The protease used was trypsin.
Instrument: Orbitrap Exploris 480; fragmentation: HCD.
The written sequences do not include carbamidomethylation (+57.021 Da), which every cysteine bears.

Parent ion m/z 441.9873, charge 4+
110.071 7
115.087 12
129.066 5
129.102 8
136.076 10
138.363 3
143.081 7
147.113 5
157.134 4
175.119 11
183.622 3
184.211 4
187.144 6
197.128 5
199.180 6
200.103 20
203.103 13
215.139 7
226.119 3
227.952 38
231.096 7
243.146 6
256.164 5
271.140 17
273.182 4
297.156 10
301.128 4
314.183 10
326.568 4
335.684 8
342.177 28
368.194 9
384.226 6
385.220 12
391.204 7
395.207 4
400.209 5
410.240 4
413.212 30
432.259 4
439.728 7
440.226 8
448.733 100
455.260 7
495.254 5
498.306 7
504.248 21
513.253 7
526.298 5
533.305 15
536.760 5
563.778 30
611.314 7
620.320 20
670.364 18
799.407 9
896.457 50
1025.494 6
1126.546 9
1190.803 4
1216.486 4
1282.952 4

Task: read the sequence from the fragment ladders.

Neutral precursor mass: 1763.920 Da, from m/z 441.9873 at charge 4+.

The y ladder begins at 19.018 (water plus a proton) and is read from the C-terminus:
y1 175.119: +156.101 = R
y3 432.259: +257.140 = tentatively E + K, or R + T, order unknown
y4 533.305: +101.046 = T
y5 670.364: +137.059 = H
y6 799.407: +129.043 = E
y7 896.457: +97.050 = P
y8 1025.494: +129.037 = E
y9 1126.546: +101.052 = T
From the last y ion to the intact peptide (MH+): 638.38 = an unread stretch

From the N-terminus, the b series, with one proton (1.007) as its origin:
b2 143.081: +142.074 = perhaps A + A
b3 200.103: +57.022 = G
b4 271.140: +71.037 = A
b5 342.177: +71.037 = A
b6 413.212: +71.035 = A
b7 526.298: +113.086 = L/I

Given the precursor mass, the b ion at 526.298 and the y ion at 1126.546 break bonds that are 113.09 apart: L/I

Result: {142.074}GAAALLTEPEHT{257.140}R, incomplete where a mass is shown. I and L are not distinguished.

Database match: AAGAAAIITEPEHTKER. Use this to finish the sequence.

AA weighs 142.074, for the gap of 142.074.
KE weighs 257.138, for the gap of 257.140.
Total: 1763.917 Da calculated, 1763.920 Da from the precursor.

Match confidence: 99%
Fragment ions:
* 175.119 = y1
* 432.259 = y3
* 533.305 = y4
* 670.364 = y5
* 335.684 = y5 2+
* 799.407 = y6
* 400.209 = y6 2+
* 896.457 = y7
* 448.733 = y7 2+
* 1025.494 = y8
* 513.253 = y8 2+
* 1126.546 = y9
* 563.778 = y9 2+
* 620.320 = y10 2+
* 143.081 = b2
* 200.103 = b3
* 271.140 = b4
* 342.177 = b5
* 413.212 = b6
* 526.298 = b7
* 391.204 = y6-H2O 2+
* 439.728 = y7-H2O 2+
* 504.248 = y8-H2O 2+
* 611.314 = y10-H2O 2+
* 395.207 = b6-H2O
* 115.087 = a2
* 243.146 = a4
* 314.183 = a5
* 385.220 = a6
* 498.306 = a7
* 129.066 = AG internal
* 187.144 = IT-CO internal
* 197.128 = IT-H2O internal
* 203.103 = TE-CO internal
* 215.139 = IT internal
* 231.096 = TE internal
* 256.164 = AAI internal
* 110.071 = imm H